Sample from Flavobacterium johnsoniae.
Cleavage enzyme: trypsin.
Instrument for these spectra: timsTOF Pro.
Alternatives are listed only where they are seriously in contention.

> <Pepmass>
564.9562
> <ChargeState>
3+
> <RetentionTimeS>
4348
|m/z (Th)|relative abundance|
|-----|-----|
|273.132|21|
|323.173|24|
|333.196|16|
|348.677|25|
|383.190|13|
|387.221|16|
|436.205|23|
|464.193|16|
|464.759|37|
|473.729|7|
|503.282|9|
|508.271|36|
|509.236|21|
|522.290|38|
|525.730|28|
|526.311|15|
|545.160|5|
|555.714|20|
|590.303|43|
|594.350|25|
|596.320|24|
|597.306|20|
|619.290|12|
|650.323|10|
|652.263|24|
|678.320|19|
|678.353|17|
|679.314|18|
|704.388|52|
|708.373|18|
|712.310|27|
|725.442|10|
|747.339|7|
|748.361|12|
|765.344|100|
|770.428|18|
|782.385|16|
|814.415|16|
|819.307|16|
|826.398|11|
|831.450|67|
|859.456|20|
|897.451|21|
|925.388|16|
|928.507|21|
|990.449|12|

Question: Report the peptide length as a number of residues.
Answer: Residue count: 13.

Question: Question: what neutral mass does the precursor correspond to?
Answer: Subtract 1.00728 from the m/z and multiply the result by 3: 1691.847 Da.

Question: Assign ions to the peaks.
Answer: y2 at 333.196; internal-HYY at 464.193; y7++ at 464.759; y8++ at 508.271; y4 at 590.303; internal-PQIWA at 596.320; b5 at 678.320; b6-H2O at 747.339; b6 at 765.344; y6-NH3 at 814.415; y6 at 831.450; y7 at 928.507; b8 at 990.449

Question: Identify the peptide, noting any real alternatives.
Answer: THYYISPQIWAWK [99%]